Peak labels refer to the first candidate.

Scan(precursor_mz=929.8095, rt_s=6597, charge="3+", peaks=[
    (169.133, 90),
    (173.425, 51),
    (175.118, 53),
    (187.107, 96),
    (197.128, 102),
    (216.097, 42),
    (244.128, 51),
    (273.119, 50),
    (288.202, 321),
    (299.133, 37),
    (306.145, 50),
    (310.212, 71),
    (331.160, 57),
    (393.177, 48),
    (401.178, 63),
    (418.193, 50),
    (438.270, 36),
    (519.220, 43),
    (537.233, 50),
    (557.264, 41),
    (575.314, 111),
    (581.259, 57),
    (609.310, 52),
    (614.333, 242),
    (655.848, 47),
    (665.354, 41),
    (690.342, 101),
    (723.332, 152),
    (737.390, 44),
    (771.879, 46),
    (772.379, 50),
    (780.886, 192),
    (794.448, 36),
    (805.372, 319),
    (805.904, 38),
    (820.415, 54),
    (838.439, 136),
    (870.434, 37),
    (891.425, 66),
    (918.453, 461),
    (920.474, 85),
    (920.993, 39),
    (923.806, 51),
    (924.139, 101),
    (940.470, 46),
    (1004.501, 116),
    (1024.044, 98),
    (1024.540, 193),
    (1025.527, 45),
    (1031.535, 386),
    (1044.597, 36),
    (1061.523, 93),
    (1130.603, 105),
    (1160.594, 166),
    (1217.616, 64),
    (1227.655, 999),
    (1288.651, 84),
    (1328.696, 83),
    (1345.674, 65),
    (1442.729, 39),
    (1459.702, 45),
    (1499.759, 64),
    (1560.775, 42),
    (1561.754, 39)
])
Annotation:
1227.655,y11
918.453,y8
1031.535,y9
288.202,y2
805.372,y7
614.333,y11(2+)
1024.540,y21-NH3(2+)
780.886,b17(2+)
1160.594,b12
723.332,b7
1004.501,b10
575.314,y5
1130.603,y10
197.128,int(PV)
924.139,parent-NH3(3+)
690.342,y6
1024.044,y21-H2O(2+)
1061.523,b11
169.133,int(PV-CO)
1288.651,b14
1328.696,y12
310.212,int(PVI)
891.425,b9
1345.674,b15
1217.616,b13
1499.759,y14
331.160,int(SGK(+58.01))
820.415,b18-H2O(2+)
175.118,y1
609.310,b13(2+)
244.128,int(GK(+58.01))
923.806,parent-H2O(3+)
418.193,int(SSGK(+58.01))
273.119,int(GNT)
306.145,b3
537.233,b6
772.379,b17-NH3(2+)
393.177,b4
655.848,y12-H2O(2+)
771.879,b17-H2O(2+)
1459.702,b16
519.220,b6-H2O
1560.775,b17
216.097,int(NT)
805.904,y16-NH3(2+)
870.434,b19-NH3(2+)
438.270,int(PALGV)
Possible identities:
#1 AAYSSGK(+58.01)PALGVGAGNTPVIIDDTADIR, probability 75%
Precursor neutral mass: 2786.407 Da

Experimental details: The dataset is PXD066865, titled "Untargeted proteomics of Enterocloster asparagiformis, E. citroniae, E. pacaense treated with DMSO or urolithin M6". Anaerobic cultures treated 4 h with 50 µM urolithin M6 or DMSO; cells pelleted, PBS-washed, sonicated in Tris/NaCl lysis buffer with protease inhibitors; soluble proteins analysed by untargeted LC-MS/MS on an Orbitrap Fusion. Recorded for this sample: material: cell lysate; treatment: vehicle (DMSO); time: 4 h. Proteolysis was carried out with trypsin. Measurements were performed with Orbitrap Fusion as the instrument.